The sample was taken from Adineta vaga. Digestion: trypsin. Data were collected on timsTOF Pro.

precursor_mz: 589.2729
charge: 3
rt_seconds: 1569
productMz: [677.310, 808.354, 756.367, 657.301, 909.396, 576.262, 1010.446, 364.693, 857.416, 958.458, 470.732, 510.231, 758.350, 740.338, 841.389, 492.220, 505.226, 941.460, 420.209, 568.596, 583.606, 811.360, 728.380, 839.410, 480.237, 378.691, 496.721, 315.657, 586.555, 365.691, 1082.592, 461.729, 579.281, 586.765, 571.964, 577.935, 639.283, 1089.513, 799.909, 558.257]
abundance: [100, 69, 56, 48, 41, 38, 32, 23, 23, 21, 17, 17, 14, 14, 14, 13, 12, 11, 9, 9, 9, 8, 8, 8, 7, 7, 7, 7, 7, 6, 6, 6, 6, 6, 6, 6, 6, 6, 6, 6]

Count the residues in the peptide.
The peptide is 15 residues long.

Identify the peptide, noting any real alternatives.
KHEDFVTTMTANEDK
Confidence in the match: 99%

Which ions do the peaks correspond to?
b6 2+ (378.691); b7-H2O 2+ (420.209); b8-H2O 2+ (470.732); b4-H2O (492.220); y9-H2O 2+ (496.721); y4 (505.226); b4 (510.231); y5-H2O (558.257); y5 (576.262); b5-H2O (639.283); b5 (657.301); y6 (677.310); b6 (756.367); y7 (808.354); b7-H2O (839.410); b7 (857.416); y8 (909.396); b8 (958.458); y9 (1010.446); b9 (1089.513)

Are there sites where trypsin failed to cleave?
Number missed: 1, directly after K1.

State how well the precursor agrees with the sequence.
The expected m/z is 589.2736, making the error -1.1 ppm.